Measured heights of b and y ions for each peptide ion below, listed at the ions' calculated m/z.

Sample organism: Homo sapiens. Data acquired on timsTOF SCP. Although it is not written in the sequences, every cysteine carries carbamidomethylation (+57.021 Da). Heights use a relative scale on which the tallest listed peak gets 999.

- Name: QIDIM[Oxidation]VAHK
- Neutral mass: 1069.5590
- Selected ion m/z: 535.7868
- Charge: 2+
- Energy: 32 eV
m/z  intensidade  atribuição
787.402  410  b7
714.397  999  y6
601.313  529  y5
470.261  365  b4
357.177  340  b3
355.209  779  y3
284.172  609  y2
$$$$

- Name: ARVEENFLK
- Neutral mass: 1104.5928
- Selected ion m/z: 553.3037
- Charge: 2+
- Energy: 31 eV
m/z  intensidade  atribuição
959.495  245  b8
878.462  195  y7
846.410  383  b7
779.393  42  y6
699.342  999  b6
650.351  150  y5
585.299  183  b5
521.308  152  y4
456.257  181  b4
407.265  158  y3
327.214  134  b3
260.197  181  y2
$$$$

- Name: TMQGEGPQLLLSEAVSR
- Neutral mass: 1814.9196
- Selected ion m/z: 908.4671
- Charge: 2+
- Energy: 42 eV
m/z  intensidade  atribuição
874.499  373  y8
604.240  514  b6
547.218  654  b5
432.257  943  y4
418.175  999  b4
361.154  196  b3
$$$$

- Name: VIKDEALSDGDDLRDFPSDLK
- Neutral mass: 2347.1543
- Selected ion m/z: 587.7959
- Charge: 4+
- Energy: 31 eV
m/z  intensidade  atribuição
1004.461  606  y18²⁺
790.365  999  y14²⁺
769.445  562  b7
706.377  580  y6
689.336  972  y12²⁺
656.361  776  b6
603.312  633  y10²⁺
$$$$

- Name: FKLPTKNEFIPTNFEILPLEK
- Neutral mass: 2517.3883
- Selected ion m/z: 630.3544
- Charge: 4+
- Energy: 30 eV
m/z  intensidade  atribuição
1300.715  437  y11
1218.688  311  b10
1102.614  390  y9
988.571  139  y8
841.503  880  y7
839.454  661  b14²⁺
829.493  397  b7
765.919  913  b13²⁺
715.450  522  b6
712.460  721  y6
708.898  562  b12²⁺
609.848  635  b10²⁺
602.335  562  y10²⁺
599.376  847  y5
553.306  635  b9²⁺
494.789  668  y8²⁺
486.307  569  b4
486.292  873  y4
389.255  596  b3
389.239  999  y3
243.650  708  y4²⁺
$$$$

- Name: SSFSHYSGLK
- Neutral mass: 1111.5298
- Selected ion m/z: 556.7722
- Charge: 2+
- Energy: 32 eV
m/z  intensidade  atribuição
1025.505  116  y9
966.432  127  b9
938.473  240  y8
853.348  393  b8
796.326  219  b7
791.405  999  y7
709.294  128  b6
704.373  918  y6
567.314  919  y5
546.231  374  b5
409.172  163  b4
404.250  884  y4
322.140  274  b3
317.218  430  y3
260.197  219  y2
$$$$